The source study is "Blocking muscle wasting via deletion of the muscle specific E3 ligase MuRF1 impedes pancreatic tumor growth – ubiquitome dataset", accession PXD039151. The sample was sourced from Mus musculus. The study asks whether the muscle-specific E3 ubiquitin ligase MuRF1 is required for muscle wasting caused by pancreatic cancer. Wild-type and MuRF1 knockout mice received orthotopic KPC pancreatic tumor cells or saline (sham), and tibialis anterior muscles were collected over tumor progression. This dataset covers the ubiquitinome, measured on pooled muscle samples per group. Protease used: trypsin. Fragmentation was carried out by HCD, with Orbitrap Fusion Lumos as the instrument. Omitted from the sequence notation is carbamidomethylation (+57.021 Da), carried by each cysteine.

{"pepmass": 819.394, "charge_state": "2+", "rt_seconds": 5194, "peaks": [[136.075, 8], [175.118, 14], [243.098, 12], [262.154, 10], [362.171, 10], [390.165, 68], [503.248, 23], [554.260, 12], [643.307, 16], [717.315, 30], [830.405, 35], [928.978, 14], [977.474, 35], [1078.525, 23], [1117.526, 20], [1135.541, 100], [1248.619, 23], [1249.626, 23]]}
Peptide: (+27.99)-DVFLGTFLYEYSR, very likely
Mods: formylation on the N-terminus
Elemental formula: C78H108N16O23
Share of listed intensity explained: 97%
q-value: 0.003
Protein match: Albumin (Alb, P07724)
Observed mass: 1636.773 Da
Stretches of unproven order: D1-V2, E10-Y11
Fragment assignments:
- 175.118: y1
- 262.154: y2
- 554.260: y4
- 717.315: y5
- 830.405: y6
- 977.474: y7
- 1078.525: y8
- 1135.541: y9
- 1248.619: y10
- 243.098: b2
- 390.165: b3
- 503.248: b4
- 1117.526: y9-H2O
- 643.307: b6-H2O
- 362.171: a3
- 136.075: imm. Y
- 1249.626: y10 M+1